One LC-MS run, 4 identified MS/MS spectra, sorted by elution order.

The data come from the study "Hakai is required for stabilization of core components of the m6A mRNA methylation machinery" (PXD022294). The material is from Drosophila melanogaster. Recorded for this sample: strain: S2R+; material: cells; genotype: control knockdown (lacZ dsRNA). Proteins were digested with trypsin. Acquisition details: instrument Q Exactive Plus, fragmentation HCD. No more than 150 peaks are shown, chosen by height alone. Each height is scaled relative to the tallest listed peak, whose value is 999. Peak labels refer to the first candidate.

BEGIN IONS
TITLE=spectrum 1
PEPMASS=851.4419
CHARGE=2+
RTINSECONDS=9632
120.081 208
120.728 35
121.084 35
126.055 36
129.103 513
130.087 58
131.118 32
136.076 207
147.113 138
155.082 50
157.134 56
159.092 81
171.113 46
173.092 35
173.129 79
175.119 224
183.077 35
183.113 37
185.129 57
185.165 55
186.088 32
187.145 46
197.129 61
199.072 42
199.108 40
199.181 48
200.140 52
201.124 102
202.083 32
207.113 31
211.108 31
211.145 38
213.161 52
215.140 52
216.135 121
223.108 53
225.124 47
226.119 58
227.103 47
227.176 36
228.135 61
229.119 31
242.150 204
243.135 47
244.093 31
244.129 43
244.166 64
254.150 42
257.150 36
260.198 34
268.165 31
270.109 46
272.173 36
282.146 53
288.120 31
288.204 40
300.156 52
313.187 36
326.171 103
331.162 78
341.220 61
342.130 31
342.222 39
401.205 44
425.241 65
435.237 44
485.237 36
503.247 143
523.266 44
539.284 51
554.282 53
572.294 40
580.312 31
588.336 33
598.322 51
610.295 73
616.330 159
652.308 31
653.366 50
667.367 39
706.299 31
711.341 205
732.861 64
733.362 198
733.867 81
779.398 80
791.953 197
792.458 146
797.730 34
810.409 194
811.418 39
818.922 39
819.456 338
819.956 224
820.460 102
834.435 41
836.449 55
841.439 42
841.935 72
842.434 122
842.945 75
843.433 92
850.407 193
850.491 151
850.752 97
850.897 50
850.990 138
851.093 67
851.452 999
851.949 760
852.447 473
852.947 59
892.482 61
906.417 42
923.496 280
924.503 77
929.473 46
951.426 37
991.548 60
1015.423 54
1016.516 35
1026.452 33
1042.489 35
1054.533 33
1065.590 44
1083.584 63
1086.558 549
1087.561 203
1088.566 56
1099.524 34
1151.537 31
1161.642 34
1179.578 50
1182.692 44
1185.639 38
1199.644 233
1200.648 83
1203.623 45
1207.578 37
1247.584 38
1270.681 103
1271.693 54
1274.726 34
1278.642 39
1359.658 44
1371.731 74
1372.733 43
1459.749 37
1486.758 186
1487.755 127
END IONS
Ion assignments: Y immonium (136.076) | W immonium (159.092) | y1 (175.119) | b2-17 (199.108) | b2 (216.135) | DTA-18 internal (270.109) | DTA internal (288.120) | b3 (331.162) | DTAI internal (401.205) | b5-18 (485.237) | b5 (503.247) | y4 (523.266) | a6 (588.336) | b6-18 (598.322) | y5 (610.295) | b6 (616.330) | y6 (711.341) | b7 (779.398) | y7 (810.409) | y7 13C (811.418) | parent-18(2+) (842.434) | b8 (892.482) | y8 (923.496) | y8 13C (924.503) | b9 (991.548) | y9 (1086.558) | y9 13C (1087.561) | y9 13C2 (1088.566) | y10 (1199.644) | y10 13C (1200.648) | y11 (1270.681) | y11 13C (1271.693) | y12 (1371.731) | y12 13C (1372.733) | y13 (1486.758) | y13 13C (1487.755)
Proposed peptides:
1. SKDTAIYLVTSW[+3.9949]ASR (confidence 85%)

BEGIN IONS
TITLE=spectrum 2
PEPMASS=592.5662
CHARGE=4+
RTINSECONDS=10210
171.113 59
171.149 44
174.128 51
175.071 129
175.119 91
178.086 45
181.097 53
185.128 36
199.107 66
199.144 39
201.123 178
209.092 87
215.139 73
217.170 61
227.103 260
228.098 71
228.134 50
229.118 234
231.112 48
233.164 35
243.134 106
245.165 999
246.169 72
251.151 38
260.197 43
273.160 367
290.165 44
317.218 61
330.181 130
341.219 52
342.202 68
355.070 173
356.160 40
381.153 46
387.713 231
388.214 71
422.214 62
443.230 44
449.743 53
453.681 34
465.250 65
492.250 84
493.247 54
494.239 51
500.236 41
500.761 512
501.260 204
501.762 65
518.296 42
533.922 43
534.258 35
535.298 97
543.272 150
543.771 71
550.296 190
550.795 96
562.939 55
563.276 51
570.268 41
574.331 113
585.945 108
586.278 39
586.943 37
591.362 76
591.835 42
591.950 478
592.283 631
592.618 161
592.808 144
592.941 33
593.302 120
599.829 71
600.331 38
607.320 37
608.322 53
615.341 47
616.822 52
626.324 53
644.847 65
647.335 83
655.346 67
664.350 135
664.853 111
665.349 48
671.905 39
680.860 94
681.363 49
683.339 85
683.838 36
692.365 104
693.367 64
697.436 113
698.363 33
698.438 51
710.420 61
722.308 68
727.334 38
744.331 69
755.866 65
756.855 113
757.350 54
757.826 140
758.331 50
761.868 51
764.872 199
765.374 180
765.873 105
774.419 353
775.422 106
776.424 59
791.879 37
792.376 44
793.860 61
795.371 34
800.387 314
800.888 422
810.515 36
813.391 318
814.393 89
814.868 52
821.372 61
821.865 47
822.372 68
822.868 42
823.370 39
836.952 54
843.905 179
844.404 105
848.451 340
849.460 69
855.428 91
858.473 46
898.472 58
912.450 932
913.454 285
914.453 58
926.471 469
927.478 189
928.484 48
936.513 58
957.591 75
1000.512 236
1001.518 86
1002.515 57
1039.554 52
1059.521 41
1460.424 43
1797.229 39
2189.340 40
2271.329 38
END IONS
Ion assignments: y6-18(2+) (330.181) | DII internal (342.202) | y7(2+) (387.713) | y7(2+) 13C (388.214) | b4 (422.214) | y12(3+) (443.230) | y4 (492.250) | y9(2+) (500.761) | y9(2+) 13C (501.260) | y9(2+) 13C2 (501.762) | y10-64(2+) (518.296) | b5 (535.298) | y10(2+) (550.296) | y10(2+) 13C (550.795) | y11(2+) (599.829) | y11(2+) 13C (600.331) | y12-18(2+) (655.346) | y12(2+) (664.350) | y12(2+) 13C (664.853) | y12(2+) 13C2 (665.349) | b6 (698.363) | y7-64 (710.420) | y7 (774.419) | y7 13C (775.422) | y7 13C2 (776.424) | b7-18 (795.371) | b7 (813.391) | b7 13C (814.393) | b8 (926.471) | b8 13C (927.478) | b8 13C2 (928.484) | y9-64 (936.513) | y9 (1000.512) | y9 13C (1001.518) | y9 13C2 (1002.515) | b9 (1039.554)
Proposed peptides:
1. GNIHIYDIIEVVPEPGKPM[+15.9949]TK via the M+1 peak (confidence 98%)

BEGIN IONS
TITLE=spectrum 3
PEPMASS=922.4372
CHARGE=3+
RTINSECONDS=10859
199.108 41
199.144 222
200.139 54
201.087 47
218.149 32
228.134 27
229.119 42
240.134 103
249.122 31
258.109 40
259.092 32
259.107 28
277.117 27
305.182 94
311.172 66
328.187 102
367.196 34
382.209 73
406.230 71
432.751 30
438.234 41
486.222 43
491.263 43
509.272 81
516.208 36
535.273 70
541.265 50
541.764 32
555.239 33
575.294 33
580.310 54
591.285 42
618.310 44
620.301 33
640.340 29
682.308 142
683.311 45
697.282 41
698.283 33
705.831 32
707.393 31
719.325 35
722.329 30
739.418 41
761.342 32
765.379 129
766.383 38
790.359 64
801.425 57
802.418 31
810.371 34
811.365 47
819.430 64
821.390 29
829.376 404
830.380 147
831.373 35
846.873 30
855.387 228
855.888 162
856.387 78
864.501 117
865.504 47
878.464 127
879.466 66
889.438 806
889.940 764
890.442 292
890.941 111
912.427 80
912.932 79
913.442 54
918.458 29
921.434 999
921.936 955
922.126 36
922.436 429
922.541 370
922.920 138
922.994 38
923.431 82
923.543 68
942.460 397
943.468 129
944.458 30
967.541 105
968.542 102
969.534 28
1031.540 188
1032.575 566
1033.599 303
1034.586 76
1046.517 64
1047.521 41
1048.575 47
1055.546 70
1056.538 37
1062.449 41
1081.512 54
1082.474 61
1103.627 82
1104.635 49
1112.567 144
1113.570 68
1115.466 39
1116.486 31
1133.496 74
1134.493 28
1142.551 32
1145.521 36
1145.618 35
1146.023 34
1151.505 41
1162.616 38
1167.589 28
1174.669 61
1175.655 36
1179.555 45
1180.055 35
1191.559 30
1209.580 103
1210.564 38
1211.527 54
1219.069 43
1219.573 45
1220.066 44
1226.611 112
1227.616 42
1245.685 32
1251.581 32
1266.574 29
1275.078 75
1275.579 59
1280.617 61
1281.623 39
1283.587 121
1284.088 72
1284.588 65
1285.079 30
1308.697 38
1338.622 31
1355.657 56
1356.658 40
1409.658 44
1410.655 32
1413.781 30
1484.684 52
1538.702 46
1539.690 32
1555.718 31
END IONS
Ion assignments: b2 (199.144) | y2-18 (200.139) | y2 (218.149) | y3 (305.182) | b3 (328.187) | y4 (406.230) | AKQY internal (491.263) | y5 (535.273) | y6-64 (618.310) | y6 (682.308) | y6 13C (683.311) | b6 (719.325) | b13-17(2+) (761.342) | y7-64 (765.379) | y7-64 13C (766.383) | b7 (790.359) | y7-18 (811.365) | y7 (829.376) | y7 13C (830.380) | b15-17(2+) (846.873) | b15(2+) (855.387) | b15(2+) 13C (855.888) | b15(2+) 13C2 (856.387) | y8-64 (878.464) | y8-64 13C (879.466) | b8 (918.458) | y8 (942.460) | y8 13C (943.468) | b9 (1046.517) | b9 13C (1047.521) | y10-64 (1048.575) | y9 (1055.546) | y10 (1112.567) | y10 13C (1113.570) | y11-64 (1162.616) | b10-18 (1191.559) | b10 (1209.580) | y21(2+) (1219.069) | y21(2+) 13C (1219.573) | y21(2+) 13C2 (1220.066) | y11 (1226.611) | y11 13C (1227.616) | y22-64(2+) (1251.581) | y22-17(2+) (1275.078) | y22-17(2+) 13C (1275.579) | b11 (1280.617) | b11 13C (1281.623) | y22(2+) (1283.587) | y22(2+) 13C (1284.088) | y22(2+) 13C2 (1284.588) | y22(2+) 13C3 (1285.079) | y12-17 (1338.622) | y12 (1355.657) | y12 13C (1356.658) | b12 (1409.658) | b12 13C (1410.655) | y13 (1484.684) | b13 (1538.702)
Proposed peptides:
1. VVEFDEAKQYAEENGLLFM[+15.9949]ETSAK via the M+1 peak (confidence 99%)

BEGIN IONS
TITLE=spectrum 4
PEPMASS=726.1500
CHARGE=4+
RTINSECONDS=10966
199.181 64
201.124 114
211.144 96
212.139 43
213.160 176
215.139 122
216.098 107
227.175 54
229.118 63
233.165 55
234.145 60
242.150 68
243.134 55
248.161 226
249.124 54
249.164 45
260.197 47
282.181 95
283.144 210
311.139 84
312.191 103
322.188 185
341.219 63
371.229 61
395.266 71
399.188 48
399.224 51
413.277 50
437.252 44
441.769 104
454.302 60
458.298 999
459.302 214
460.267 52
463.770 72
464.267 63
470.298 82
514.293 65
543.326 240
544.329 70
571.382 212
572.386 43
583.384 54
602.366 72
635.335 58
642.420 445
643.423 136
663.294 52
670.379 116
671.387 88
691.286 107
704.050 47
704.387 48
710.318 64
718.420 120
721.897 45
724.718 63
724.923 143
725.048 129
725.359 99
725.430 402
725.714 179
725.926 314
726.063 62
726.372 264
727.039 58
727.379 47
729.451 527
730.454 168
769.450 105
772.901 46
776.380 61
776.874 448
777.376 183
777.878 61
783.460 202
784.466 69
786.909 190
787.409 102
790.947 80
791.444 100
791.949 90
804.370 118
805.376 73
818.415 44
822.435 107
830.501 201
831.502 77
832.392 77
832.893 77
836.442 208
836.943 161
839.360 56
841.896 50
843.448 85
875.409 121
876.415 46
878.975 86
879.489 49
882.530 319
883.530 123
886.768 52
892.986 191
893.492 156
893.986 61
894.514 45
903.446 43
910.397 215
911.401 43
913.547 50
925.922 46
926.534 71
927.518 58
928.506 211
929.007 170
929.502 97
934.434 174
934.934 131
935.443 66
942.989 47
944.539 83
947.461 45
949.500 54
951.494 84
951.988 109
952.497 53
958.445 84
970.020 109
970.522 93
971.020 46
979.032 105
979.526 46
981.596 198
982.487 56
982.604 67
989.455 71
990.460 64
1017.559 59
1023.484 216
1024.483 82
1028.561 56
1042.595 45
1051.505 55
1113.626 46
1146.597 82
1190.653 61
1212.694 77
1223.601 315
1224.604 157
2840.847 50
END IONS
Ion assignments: IP internal (211.144) | b2 (213.160) | IT internal (215.139) | TN internal (216.098) | EL internal (243.134) | y2 (248.161) | y2 13C (249.164) | AIP internal (282.181) | PIT internal (312.191) | IKE internal (371.229) | AIPI internal (395.266) | EAVV internal (399.224) | b8(2+) (441.769) | y4 (458.298) | y4 13C (459.302) | y9-18(2+) (463.770) | b4 (470.298) | y10-18(2+) (514.293) | y5 (571.382) | y5 13C (572.386) | b5 (583.384) | y6 (642.420) | y6 13C (643.423) | PEHC[+125.0477]V internal (691.286) | y7 (729.451) | y7 13C (730.454) | b7 (783.460) | b7 13C (784.466) | b13(2+) (786.909) | b13(2+) 13C (787.409) | PEHC[+125.0477]VI internal (804.370) | PEHC[+125.0477]VI internal 13C (805.376) | y8 (830.501) | y8 13C (831.502) | b14(2+) (836.442) | b14(2+) 13C (836.943) | b8 (882.530) | b8 13C (883.530) | b15(2+) (892.986) | b15(2+) 13C (893.492) | b15(2+) 13C2 (893.986) | y9-18 (926.534) | y9-17 (927.518) | b16(2+) (928.506) | b16(2+) 13C (929.007) | b16(2+) 13C2 (929.502) | y9 (944.539) | y17-18(2+) (951.494) | y17-17(2+) (951.988) | y17-17(2+) 13C (952.497) | b17-18(2+) (970.020) | b17-18(2+) 13C (970.522) | b17-18(2+) 13C2 (971.020) | b17(2+) (979.032) | b17(2+) 13C (979.526) | b9 (981.596) | b9 13C (982.604) | y10-17 (1028.561) | y12-17 (1212.694)
Proposed peptides:
1. VIKELEAVVPEHC[+125.0477]VIATNTSAIPITK via the M+1 peak (confidence 99%)